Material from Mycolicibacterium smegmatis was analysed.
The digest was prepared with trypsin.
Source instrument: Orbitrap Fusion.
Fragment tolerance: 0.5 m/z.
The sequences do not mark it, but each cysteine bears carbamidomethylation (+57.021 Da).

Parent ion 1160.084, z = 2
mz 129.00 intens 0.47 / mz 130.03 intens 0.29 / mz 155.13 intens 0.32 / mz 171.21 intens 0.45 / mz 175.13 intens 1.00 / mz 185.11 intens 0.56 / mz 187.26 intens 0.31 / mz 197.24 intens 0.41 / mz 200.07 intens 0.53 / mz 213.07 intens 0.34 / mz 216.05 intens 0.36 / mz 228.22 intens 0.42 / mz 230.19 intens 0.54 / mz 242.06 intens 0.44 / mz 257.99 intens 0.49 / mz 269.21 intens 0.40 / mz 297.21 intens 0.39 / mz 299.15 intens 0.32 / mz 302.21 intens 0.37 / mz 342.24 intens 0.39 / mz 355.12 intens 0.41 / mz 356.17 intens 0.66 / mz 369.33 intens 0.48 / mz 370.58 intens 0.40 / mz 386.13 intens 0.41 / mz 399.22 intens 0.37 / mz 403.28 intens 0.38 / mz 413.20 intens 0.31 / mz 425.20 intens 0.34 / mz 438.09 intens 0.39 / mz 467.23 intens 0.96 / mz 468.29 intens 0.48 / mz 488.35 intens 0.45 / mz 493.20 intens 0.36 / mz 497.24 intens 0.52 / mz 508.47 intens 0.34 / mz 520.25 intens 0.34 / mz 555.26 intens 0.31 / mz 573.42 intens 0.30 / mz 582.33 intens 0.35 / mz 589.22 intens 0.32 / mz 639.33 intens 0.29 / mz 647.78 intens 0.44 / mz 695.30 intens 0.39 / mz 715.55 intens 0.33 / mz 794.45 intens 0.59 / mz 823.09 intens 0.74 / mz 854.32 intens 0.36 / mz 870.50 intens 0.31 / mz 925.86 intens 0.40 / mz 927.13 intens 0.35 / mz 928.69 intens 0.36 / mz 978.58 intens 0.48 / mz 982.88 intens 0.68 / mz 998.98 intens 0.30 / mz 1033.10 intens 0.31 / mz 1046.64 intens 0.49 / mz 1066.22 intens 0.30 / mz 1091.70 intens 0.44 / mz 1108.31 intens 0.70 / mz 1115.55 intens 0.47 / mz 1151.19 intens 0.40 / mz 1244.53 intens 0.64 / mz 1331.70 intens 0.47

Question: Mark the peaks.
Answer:
ion	m/z
y1	175.13
y3	467.23
y4	582.33
y5	695.30
y6	794.45
y8	978.58
y10	1244.53
y11	1331.70
y18(2+)	1046.64
b2	228.22
b3	356.17
b6-H2O	639.33
a2	200.07
precursor-H2O(2+)	1151.19

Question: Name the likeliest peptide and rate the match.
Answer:
1) NLQTAEIFASHEALVLDYER [secure]

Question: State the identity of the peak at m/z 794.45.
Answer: The signal at m/z 794.45 corresponds to y6, namely the last 6 residues (VLDYER), charge 1+.